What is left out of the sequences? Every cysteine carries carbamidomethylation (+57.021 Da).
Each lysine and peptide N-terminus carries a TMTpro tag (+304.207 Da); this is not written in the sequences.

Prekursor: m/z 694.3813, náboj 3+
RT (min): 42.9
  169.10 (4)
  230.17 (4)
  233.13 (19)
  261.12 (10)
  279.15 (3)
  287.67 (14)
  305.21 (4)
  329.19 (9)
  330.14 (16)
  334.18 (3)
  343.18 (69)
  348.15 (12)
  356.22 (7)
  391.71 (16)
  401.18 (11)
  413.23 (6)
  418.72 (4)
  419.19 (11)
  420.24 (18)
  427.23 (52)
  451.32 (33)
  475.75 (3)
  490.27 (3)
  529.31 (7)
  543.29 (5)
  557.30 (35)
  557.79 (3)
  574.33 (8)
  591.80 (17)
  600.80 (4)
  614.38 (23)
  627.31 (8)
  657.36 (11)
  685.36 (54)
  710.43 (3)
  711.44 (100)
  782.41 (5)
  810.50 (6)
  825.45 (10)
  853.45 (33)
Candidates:
- DHQPAPYSAVPYK 0.99
Mods: only the fixed ones; Chemical formula: C84[13C]14H147N19[15N]4O26; Monoisotopic mass: 2080.1239 Da; Precursor mass error: -0.9 ppm; Matched intensity: 90%; Protein's organism: Homo sapiens
Fragment ions: {"y3": 711.44, "b3++": 343.18, "b3": 685.36, "b5++": 427.23, "b2": 557.30, "b5": 853.45, "y1": 451.32, "y2": 614.38, "int(PY-CO)": 233.13, "b1": 420.24, "b8-H2O++": 591.80, "int(PYS-H2O)": 330.14, "b4++": 391.71, "int(PYS)": 348.15, "a3": 657.36, "int(APYS)": 419.19, "int(PY)": 261.12, "a5": 825.45, "b9-H2O++": 627.31, "a2": 529.31, "y3++": 356.22, "y4": 810.50, "b4": 782.41, "b8++": 600.80, "intact tag": 305.21, "b5-NH3++": 418.72, "int(PA)": 169.10, "b3-H2O++": 334.18, "b6++": 475.75, "b2++": 279.15}

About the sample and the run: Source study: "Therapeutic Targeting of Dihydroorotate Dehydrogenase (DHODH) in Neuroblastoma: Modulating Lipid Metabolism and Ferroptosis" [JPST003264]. Source organism: Homo sapiens. The sample: strain: SK-N-BE(2)C; material: cells; medium: DMEM with 10% fetal bovine serum; mixed conditions: Regorafenib vs DMSO vehicle, DHODH shRNA knockdown vs LacZ control; fraction: fraction 7. The digest was prepared with trypsin. Data were collected with HCD fragmentation on Orbitrap Fusion Lumos.